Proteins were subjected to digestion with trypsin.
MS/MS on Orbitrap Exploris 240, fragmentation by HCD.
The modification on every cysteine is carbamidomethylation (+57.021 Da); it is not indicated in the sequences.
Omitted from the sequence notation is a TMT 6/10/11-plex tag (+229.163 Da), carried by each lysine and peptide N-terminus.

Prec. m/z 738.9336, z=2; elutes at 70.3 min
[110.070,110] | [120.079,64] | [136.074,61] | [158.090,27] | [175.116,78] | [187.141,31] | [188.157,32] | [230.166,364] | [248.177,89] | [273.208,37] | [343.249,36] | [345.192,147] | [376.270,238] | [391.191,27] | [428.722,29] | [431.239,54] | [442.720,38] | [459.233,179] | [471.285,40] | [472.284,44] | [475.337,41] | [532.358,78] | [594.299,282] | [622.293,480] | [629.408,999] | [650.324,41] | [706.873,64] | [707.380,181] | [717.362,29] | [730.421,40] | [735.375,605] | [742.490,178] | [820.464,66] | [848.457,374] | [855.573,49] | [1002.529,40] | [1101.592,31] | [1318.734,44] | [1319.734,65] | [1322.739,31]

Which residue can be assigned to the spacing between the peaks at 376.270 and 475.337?
Delta = 99.067; match: valine (V) (residue mass 99.068).

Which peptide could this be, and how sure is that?
DNYLLPGVK - high

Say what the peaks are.
- 629.408: y4
- 735.375: b4
- 622.293: b3
- 848.457: b5
- 230.166: tag ion
- 594.299: a3
- 376.270: y1
- 707.380: a4
- 459.233: b2
- 742.490: y5
- 345.192: b1
- 532.358: y3
- 820.464: a5
- 136.074: Y immonium
- 431.239: a2
- 855.573: y6
- 475.337: y2
- 1002.529: b7
- 730.421: precursor-17^2+
- 1101.592: b8
- 717.362: b4-18
- 391.191: internal NYL

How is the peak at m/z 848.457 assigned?
The signal at m/z 848.457 corresponds to b5, namely the first 5 residues (DNYLL), charge 1+.

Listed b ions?
b1, b2, b3, b4, b5, b7 and b8.

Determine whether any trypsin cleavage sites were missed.
Missed sites: 0.

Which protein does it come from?
Metabotropic glutamate receptor 3 (Grm3, Q9QYS2), residues 82 to 90.